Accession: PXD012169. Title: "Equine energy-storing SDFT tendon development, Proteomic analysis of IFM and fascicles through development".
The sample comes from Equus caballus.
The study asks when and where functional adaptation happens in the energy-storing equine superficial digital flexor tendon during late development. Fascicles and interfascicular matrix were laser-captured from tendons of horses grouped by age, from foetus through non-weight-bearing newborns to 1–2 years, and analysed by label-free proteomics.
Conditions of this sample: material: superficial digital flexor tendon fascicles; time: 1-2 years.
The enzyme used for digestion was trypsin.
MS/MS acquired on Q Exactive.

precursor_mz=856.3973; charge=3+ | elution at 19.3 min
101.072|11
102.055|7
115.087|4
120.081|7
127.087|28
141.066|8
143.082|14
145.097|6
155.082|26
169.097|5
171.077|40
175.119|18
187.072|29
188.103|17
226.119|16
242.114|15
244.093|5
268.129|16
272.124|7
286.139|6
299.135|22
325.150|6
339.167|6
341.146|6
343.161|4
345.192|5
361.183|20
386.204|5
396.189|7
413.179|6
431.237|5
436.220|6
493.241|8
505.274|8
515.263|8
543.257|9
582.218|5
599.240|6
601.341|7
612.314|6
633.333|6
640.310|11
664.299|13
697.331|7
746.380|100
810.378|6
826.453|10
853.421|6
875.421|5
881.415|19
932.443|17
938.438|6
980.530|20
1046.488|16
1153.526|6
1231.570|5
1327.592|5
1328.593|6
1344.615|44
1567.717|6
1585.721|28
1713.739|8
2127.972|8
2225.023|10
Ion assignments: no assignments
Candidates, best first: unassigned